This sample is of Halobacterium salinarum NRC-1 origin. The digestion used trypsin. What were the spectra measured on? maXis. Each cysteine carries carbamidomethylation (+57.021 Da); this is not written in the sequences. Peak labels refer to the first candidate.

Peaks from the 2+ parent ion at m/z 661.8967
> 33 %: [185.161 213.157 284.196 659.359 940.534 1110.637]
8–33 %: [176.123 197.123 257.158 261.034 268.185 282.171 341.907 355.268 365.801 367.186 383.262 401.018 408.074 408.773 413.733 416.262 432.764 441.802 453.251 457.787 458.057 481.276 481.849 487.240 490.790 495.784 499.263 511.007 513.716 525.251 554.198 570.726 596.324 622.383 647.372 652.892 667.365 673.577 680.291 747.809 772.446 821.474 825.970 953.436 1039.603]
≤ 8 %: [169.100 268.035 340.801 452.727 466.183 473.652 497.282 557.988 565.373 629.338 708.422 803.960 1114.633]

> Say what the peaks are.
416.262 → y4
659.359 → y6
772.446 → y7
940.534 → y9
1039.603 → y10
1110.637 → y11
213.157 → b2
284.196 → b3
383.262 → b4
257.158 → y2-NH3
413.733 → y8-NH3++
355.268 → a4
652.892 → p-H2O++

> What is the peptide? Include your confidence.
1. LVAVPALGWAAVR 0.99